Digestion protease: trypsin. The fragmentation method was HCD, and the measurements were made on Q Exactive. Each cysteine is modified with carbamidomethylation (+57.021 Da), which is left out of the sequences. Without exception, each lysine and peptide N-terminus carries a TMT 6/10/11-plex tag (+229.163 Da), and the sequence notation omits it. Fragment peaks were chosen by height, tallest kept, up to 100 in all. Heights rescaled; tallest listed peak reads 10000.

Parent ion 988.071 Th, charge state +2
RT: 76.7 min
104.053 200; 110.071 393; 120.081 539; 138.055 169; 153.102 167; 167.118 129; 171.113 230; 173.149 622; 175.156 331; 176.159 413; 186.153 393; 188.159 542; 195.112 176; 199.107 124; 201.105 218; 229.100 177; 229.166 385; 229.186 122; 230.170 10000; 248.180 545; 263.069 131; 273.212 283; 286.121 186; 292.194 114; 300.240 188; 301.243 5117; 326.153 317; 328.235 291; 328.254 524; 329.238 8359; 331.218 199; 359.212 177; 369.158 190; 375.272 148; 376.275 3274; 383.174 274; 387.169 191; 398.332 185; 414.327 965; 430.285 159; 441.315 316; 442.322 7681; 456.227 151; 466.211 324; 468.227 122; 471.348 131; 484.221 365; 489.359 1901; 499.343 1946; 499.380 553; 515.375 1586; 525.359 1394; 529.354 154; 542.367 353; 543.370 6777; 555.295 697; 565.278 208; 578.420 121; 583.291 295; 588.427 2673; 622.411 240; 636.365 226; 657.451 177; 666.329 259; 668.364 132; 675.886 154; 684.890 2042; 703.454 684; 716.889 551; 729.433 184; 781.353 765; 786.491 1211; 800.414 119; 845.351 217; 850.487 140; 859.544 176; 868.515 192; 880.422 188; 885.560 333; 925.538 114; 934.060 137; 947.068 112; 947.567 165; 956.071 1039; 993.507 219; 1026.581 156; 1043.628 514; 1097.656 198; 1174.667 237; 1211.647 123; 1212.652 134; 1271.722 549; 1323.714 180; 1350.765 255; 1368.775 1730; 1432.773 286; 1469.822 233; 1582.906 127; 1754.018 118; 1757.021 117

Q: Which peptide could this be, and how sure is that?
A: VLTPPMGTVM(ox)DVLK
Probability: 0.99
Competing matches: none close

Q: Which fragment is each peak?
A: {"376.275": "y1", "489.359": "y2", "588.427": "y3", "703.454": "y4", "850.487": "y5", "668.364": "y10²⁺", "1432.773": "y11", "716.889": "y11²⁺", "329.238": "b1", "442.322": "b2", "543.370": "b3", "868.515": "b6", "925.538": "b7", "1026.581": "b8", "471.348": "y2-H2O", "786.491": "y5-CH4SO", "885.560": "y6-CH4SO", "1043.628": "y8-CH4SO", "1174.667": "y9-CH4SO", "1271.722": "y10-CH4SO", "636.365": "y10-CH4SO²⁺", "1368.775": "y11-CH4SO", "684.890": "y11-CH4SO²⁺", "1469.822": "y12-CH4SO", "1582.906": "y13-CH4SO", "525.359": "b3-H2O", "622.411": "b4-H2O", "1323.714": "b11-CH4SO", "301.243": "a1", "414.327": "a2", "515.375": "a3", "956.071": "parent-CH4SO²⁺", "167.118": "PP-CO internal", "171.113": "TP-CO internal", "195.112": "PP internal", "199.107": "TP internal", "201.105": "PM-CO internal", "229.100": "PM internal", "263.069": "M(ox)D internal", "286.121": "PMG internal", "326.153": "PPM internal", "383.174": "PPMG internal", "387.169": "PMGT internal", "484.221": "PPMGT internal", "583.291": "PPMGTV internal", "104.053": "imm(M)", "230.170": "whole tag"}

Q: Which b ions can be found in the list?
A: b1, b2, b3, b6, b7 and b8.

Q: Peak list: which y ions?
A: y1, y2, y3, y4, y5, y10 and y11.